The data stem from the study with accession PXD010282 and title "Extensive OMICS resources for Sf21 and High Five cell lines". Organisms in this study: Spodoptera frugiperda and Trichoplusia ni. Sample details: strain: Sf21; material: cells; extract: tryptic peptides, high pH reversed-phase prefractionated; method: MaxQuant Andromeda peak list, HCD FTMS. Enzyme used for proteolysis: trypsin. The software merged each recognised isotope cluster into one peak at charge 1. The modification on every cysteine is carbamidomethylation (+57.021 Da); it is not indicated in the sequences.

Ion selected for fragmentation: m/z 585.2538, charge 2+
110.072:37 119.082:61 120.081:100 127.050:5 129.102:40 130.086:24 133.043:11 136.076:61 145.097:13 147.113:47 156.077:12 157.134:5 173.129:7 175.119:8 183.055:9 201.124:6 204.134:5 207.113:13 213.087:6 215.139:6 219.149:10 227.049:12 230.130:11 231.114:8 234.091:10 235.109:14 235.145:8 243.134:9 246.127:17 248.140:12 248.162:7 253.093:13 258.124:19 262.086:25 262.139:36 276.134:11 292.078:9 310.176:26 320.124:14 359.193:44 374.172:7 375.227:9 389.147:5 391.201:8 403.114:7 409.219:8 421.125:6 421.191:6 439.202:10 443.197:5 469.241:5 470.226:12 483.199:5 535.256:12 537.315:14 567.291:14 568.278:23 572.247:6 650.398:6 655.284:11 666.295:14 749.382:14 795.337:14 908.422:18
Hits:
  TCLEMCIDK (0.99)
Mods: only the fixed ones | Formula: C46H80N12O17S3 | Theoretical neutral mass: 1168.4927 Da | Precursor error: +0.3 ppm | Explained intensity: 26% | Neutral mass: 1168.493 Da
Annotation: 147.113 (y1), 262.139 (y2), 375.227 (y3), 535.256 (y4), 666.295 (y5), 795.337 (y6), 908.422 (y7), 262.086 (b2), 129.102 (y1-H2O), 130.086 (y1-NH3), 234.091 (a2), 374.172 (internal LEM), 389.147 (internal CID), 133.043 (immonium C(cam))